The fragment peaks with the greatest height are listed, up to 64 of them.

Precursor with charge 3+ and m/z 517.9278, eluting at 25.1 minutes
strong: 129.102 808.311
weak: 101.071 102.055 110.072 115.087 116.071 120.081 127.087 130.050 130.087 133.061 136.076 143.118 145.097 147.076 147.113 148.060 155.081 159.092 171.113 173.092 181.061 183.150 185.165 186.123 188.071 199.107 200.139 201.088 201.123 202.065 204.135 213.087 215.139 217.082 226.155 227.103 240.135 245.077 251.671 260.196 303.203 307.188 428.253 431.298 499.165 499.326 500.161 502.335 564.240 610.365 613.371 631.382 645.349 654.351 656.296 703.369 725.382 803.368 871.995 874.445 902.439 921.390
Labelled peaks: 147.113 is y1+ | 204.135 is y2+ | 303.203 is y3+ | 431.298 is y4+ | 502.335 is y5+ | 251.671 is y5++ | 631.382 is y6+ | 654.351 is y11++ | 245.077 is b2+ | 808.311 is b6+ | 921.390 is b7+ | 129.102 is y1-H2O+ | 130.087 is y1-NH3+ | 186.123 is y2-H2O+ | 613.371 is y6-H2O+ | 307.188 is y6-H2O++ | 645.349 is y11-H2O++ | 217.082 is a2+ | 428.253 is EAKV internal | 564.240 is ERYD internal | 102.055 is Imm-E | 136.076 is Imm-Y
Shortlist:
- DEERYDLEAKVGK (confidence 99%)
Modifications: none
Chemical formula: C66H106N18O25
Monoisotopic mass: 1550.7577 Da
Share of listed intensity explained: 52%
Bond coverage: 8 of 12
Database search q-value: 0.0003
Source protein: Troponin I (B9VJM2)
Residues: 72-84
Neutral mass: 1550.762 Da

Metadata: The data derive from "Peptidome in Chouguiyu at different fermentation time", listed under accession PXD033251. The biological source of the sample is Siniperca chuatsi. Fish homogenised in 0.01 M HCl, ethanol precipitation of protein, desalting, lyophilisation, Oasis HLB and MCX cleanup; Easy-nLC 1200 C18 90 min gradient, Q Exactive HF-X positive mode, m/z 350-1500, data-dependent top-20 MS/MS. Sample conditions: material: fermented fish (Chouguiyu); treatment: spontaneous fermentation; time: 8 days fermentation; extract: peptide extract (0.01 M HCl, ethanol deproteinised). Prep note: protease digestion skipped. These are HCD spectra.